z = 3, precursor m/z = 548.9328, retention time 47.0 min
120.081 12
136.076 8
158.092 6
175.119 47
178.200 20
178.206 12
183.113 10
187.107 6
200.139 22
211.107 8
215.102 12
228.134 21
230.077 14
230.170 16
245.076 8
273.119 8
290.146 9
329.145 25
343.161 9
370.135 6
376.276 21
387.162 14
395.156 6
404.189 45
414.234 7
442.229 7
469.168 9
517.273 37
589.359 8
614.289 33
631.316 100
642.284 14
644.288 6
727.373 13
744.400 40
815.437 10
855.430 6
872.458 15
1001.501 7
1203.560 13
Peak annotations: 175.12 [y1] | 290.15 [y2] | 404.19 [y3] | 517.27 [y4] | 631.32 [y5] | 744.40 [y6] | 815.44 [y7] | 872.46 [y8] | 1001.50 [y9] | 1203.56 [y11] | 215.10 [b2] | 329.15 [b3] | 442.23 [b4] | 644.29 [b6] | 158.09 [y1-NH3] | 273.12 [y2-NH3] | 387.16 [y3-NH3] | 614.29 [y5-NH3] | 727.37 [y6-NH3] | 855.43 [y8-NH3] | 187.11 [a2] | 414.23 [a4] | 200.14 [int NL-CO] | 228.13 [int NL] | 230.08 [int DN] | 245.08 [int DE] | 343.16 [int DNL]
First choice: VDNLSDEGALNINDR 0.99
Share of listed intensity explained: 78%; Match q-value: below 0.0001; Protein: Protein transport protein Sec24A (Sec24a, Q3U2P1); Position in protein: 946-960; Precursor neutral mass: 1643.777 Da; Order not fixed by the main ion series: V1-D2, S5-D6

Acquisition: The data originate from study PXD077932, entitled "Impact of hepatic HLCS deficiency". Taxon: Mus musculus. Experimental condition: run type: fraction series; material: liver; genotype: Hlcs floxed; time: 24 h fasted; tmt mix: eGFP-injected control and iCre-injected Hlcs liver knockout; fraction: 23. Protease: trypsin. Instrument: Orbitrap Fusion Lumos, HCD.